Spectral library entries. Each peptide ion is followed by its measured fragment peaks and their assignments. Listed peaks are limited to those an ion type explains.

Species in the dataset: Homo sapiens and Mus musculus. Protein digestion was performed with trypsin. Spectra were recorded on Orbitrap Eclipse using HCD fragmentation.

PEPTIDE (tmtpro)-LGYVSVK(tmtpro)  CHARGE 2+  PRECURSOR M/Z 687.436
305.215 65 tag ion
390.304 48 a1
418.299 86 b1
451.320 97 y1
475.320 71 b2
550.389 29 y2
610.389 50 a3
637.421 76 y3
638.384 100 b3
709.457 22 a4
736.489 26 y4
737.453 60 b4
806.474 24 b5-H2O
824.484 46 b5
899.553 11 y5
905.542 18 b6-H2O
923.552 12 b6
956.574 32 y6
Posterior probability: 99%

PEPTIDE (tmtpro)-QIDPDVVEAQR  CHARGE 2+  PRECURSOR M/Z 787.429
175.119 12 y1
200.103 3 AQ internal
213.087 9 DP internal
286.151 4 y2-NH3
305.215 5 tag ion
312.156 11 PDV internal
328.114 3 DPD internal
357.188 3 y3-NH3
374.215 14 y3
405.278 4 a1
411.224 4 PDVV internal
433.273 12 b1
503.258 2 y4
540.267 4 PDVVE internal
546.358 3 b2
602.326 3 y5
611.303 3 PDVVEA internal
661.384 17 b3
701.394 39 y6
799.394 3 y7-NH3
873.463 11 b5
896.447 5 y8-NH3
913.473 100 y8
972.532 5 b6
1028.499 3 y9
Posterior probability: 99%

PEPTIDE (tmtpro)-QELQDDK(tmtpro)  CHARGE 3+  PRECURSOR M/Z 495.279
305.215 28 tag ion
396.215 3 y4-H2O++
405.279 10 a1
433.274 65 b1
451.320 27 y1
534.321 24 a2
545.290 4 b2-NH3
562.316 100 b2
566.347 16 y2
647.406 6 a3
675.400 13 b3
681.374 19 y3
792.407 7 y4-NH3
Posterior probability: 99%

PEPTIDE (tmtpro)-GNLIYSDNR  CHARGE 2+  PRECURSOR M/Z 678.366
136.076 20 imm(Y)
158.092 5 y1-NH3
175.119 20 y1
272.135 25 y2-NH3
289.162 100 y2
305.215 10 tag ion
362.236 4 b1
387.163 4 y3-NH3
476.279 17 b2
491.222 5 y4
561.368 12 a3
589.363 32 b3
637.258 4 y5-NH3
654.285 6 y5
674.453 5 a4
702.447 21 b4
767.368 6 y6
880.453 4 y7
1067.569 6 b7
Posterior probability: 99%